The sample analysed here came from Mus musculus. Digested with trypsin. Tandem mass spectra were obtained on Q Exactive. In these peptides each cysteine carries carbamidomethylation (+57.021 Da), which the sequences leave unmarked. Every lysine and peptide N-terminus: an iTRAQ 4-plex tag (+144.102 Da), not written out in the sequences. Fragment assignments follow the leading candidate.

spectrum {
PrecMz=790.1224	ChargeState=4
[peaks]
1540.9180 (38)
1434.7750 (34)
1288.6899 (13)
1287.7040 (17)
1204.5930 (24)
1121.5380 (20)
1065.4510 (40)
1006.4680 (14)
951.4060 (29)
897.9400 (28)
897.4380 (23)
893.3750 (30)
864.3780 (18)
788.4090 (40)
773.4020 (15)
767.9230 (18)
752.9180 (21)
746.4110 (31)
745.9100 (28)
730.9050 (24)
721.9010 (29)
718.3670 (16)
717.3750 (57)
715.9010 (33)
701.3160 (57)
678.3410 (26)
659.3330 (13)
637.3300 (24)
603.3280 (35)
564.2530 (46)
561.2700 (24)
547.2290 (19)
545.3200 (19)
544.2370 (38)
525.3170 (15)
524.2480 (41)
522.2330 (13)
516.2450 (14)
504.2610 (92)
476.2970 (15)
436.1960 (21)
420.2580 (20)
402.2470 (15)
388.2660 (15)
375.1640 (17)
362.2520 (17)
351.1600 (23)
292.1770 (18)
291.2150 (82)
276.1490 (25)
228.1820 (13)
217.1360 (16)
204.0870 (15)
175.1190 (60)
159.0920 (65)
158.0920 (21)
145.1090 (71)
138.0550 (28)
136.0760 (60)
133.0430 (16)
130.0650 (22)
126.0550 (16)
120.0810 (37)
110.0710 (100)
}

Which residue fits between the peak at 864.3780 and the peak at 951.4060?
A gap of 87.0280 fits serine (S), residue mass 87.0320.

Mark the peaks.
y1 +R 175.12, y3 +TC 436.20, y4 +Q 564.25, y5 +H 701.32, y5^2 351.16, y6 +Y 864.38, y7 +S 951.41, y8 +N 1065.45, y12^3 547.23, b1 +M 276.15, b3 +ID 504.26, b4 +V 603.33, b5 +N 717.38, b6 +A 788.41, b13^2 897.44, y1-NH3 158.09, internal-KE 402.25, imm. H 110.07, imm. C(cam) 133.04, imm. Y 136.08, imm. W 159.09, tag ion 145.11, b13^2 isotope 897.94

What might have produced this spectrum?
MIDVNALTDKECDWLNSYHQTCR (prob. 99%)

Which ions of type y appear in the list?
y1, y3, y4, y5, y6, y7, y8 and y12.

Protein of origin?
Xaa-Pro aminopeptidase 1 (Xpnpep1, Q6P1B1), residues 571 to 593.

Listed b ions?
b1, b3, b4, b5, b6 and b13.

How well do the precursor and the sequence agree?
Calculation gives m/z 790.1240, hence an error of -2.1 ppm.